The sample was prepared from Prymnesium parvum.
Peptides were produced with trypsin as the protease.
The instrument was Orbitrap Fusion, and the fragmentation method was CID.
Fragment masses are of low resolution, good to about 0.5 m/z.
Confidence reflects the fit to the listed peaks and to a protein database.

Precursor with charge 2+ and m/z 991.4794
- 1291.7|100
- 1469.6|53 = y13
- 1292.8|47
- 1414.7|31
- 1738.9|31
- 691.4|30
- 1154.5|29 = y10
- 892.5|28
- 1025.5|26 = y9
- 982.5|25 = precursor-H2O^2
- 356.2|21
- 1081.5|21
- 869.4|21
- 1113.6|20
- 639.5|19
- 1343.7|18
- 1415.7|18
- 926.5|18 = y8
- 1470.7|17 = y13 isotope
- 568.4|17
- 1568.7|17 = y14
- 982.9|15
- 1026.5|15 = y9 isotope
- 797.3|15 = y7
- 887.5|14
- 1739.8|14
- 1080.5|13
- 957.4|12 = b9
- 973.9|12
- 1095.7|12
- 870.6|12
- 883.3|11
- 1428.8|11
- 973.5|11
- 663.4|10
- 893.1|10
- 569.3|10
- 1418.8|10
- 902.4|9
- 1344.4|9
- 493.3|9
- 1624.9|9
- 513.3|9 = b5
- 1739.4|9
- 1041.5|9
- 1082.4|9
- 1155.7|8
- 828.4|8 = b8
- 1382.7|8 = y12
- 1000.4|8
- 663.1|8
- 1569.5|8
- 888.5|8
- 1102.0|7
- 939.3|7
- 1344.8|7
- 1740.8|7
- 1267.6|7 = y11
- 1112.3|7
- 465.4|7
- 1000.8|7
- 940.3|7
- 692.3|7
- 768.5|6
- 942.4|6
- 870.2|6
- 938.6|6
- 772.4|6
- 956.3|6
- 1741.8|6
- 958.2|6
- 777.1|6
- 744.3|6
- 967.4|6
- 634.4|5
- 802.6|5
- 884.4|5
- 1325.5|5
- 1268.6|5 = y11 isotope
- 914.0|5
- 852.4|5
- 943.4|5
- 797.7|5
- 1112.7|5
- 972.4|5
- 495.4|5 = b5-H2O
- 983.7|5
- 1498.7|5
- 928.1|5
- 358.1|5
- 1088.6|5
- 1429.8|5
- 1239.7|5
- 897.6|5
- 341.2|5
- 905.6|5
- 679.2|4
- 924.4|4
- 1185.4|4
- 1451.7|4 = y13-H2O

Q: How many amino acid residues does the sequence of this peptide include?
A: 18 residues in total.

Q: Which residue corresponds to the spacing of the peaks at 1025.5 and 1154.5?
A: Spacing 129.0 -> glutamate (E), residue mass 129.0.

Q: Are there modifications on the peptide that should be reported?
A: No, none to report.

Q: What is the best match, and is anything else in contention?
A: LQTAVSDLEVEYTEEAGK, 0.99

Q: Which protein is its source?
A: valine--tRNA ligase (AB1Y20_012672, A0AB34IJ22), residues 271 to 288.

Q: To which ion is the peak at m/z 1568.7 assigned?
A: For m/z 1568.7, the assignment is y14: the last 14 residues (VSDLEVEYTEEAGK), charge 1+.

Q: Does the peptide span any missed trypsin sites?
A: No missed cleavages.

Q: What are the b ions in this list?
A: b5, b8 and b9.